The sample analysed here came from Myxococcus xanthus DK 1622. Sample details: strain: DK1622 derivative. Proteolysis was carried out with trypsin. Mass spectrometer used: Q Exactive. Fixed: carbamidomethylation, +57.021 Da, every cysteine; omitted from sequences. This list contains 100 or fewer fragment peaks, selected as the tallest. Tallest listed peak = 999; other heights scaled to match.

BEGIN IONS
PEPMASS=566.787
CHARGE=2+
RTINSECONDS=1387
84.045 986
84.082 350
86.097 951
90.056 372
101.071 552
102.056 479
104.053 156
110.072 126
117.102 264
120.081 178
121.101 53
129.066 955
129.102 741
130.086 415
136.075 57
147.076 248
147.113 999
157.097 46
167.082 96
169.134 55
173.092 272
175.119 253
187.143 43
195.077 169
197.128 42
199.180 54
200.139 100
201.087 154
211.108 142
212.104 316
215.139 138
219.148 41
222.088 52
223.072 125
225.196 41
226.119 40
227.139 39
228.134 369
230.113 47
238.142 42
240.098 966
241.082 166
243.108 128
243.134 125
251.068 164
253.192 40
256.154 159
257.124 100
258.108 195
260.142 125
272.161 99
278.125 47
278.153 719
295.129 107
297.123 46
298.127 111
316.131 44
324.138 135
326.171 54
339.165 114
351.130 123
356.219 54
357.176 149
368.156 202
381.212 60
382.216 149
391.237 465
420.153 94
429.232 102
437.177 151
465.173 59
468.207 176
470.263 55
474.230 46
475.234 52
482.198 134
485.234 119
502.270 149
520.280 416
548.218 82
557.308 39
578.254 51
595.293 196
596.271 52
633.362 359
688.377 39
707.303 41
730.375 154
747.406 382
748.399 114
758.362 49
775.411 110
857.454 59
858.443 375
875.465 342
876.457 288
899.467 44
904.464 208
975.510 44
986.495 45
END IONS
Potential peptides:
  EQQNLEIMK - 99%
PTMs: none; Share of listed intensity explained: 63%; Bonds covered: 8 of 8; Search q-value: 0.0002; Source protein: Membrane protein insertase YidC (yidC, Q1CVG1); Position in protein: 447-455; Precursor neutral mass: 1131.559 Da
Annotated peaks: immonium E-H2O 84.045 | immonium K-NH3 84.082 | immonium L/I 86.097 | immonium Q 101.071 | a1 102.056 | immonium M 104.053 | y1-H2O 129.102 | y1-NH3 130.086 | y1 147.113 | internal-NL-CO 200.139 | internal-LE-CO 215.139 | internal-NL 228.134 | a2 230.113 | b2-H2O 240.098 | b2-NH3 241.082 | internal-QN 243.108 | internal-LE 243.134 | internal-QQ 257.124 | b2 258.108 | y2-H2O 260.142 | y2 278.153 | internal-NLE-H2O 339.165 | internal-LEI 356.219 | internal-NLE 357.176 | b3-H2O 368.156 | y3 391.237 | y7-H2O²⁺ 429.232 | internal-NLEI 470.263 | b4-H2O 482.198 | internal-QNLE 485.234 | y8²⁺ 502.270 | y4 520.280 | b5-NH3 596.271 | y5 633.362 | y6-NH3 730.375 | y6 747.406 | y7-H2O 857.454 | y7-NH3 858.443 | y7 875.465 | y8-NH3 986.495